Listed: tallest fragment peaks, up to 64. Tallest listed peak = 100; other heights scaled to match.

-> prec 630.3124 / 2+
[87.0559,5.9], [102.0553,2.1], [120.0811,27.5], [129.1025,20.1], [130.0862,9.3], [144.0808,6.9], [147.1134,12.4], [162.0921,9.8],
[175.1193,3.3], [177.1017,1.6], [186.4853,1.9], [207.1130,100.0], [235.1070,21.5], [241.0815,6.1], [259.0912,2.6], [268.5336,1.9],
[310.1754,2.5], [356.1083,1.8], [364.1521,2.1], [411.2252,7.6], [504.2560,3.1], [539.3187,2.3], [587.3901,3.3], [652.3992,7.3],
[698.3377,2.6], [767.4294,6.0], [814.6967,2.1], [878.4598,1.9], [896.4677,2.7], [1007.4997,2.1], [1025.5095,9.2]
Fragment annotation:
147.1134 y1
310.1754 y2
411.2252 y3
539.3187 y4
652.3992 y5
767.4294 y6
896.4677 y7
1025.5095 y8
235.1070 b2
364.1521 b3
129.1025 y1-H2O
130.0862 y1-NH3
878.4598 y7-H2O
1007.4997 y8-H2O
504.2560 y8-H2O++
207.1130 a2
241.0815 int(EE-H2O)
259.0912 int(EE)
102.0553 imm(E)
120.0811 imm(F)
Rank 1: SFEEDLKTYK - 99%
Modifications: none
Mass error: +1.7 ppm
Matched intensity: 86%
Bonds covered: 8 of 9
Organism: Rattus norvegicus
Measured neutral mass: 1258.610 Da

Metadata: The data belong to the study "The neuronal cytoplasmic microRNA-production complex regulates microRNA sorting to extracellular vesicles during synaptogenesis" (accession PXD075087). The biological material was derived from Rattus norvegicus. Sample conditions: material: primary embryonic neurons; time: 7 days in vitro; treatment: TRBP antibody immunoprecipitation. Proteolysis was carried out with trypsin. Instrument: Q Exactive Plus.